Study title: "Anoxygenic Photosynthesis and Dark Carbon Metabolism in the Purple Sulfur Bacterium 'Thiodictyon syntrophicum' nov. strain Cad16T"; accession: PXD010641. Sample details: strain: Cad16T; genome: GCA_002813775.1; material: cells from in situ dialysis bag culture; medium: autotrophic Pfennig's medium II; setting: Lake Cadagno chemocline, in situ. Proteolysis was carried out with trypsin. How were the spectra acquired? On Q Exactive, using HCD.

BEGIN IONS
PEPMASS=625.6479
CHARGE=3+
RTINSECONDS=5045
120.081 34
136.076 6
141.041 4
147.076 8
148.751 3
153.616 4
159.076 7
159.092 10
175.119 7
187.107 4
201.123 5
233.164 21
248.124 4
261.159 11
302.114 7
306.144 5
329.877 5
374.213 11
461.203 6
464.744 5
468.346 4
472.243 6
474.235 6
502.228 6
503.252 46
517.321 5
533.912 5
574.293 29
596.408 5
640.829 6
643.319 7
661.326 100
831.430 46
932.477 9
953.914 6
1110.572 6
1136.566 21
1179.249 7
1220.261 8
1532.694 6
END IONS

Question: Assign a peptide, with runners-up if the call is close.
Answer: IFDYTVGFTGLSAEQAR - 0.99

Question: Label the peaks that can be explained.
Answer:
y1	175.12
y3	374.21
y4	503.25
y5	574.29
y6	661.33
y8	831.43
y9	932.48
y11	1136.57
b2	261.16
y6-H2O	643.32
a2	233.16
internal TG	159.08
internal TV	201.12
internal GFT	306.14
F immonium	120.08
Y immonium	136.08

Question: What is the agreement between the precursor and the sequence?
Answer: Theoretical m/z 625.6476; mass error +0.4 ppm.

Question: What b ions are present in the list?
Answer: b2.

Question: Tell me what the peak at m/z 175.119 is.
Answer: What appears at m/z 175.119 is y1, namely the last residue (R), charge 1+.

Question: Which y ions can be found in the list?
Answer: y1, y3, y4, y5, y6, y8, y9 and y11.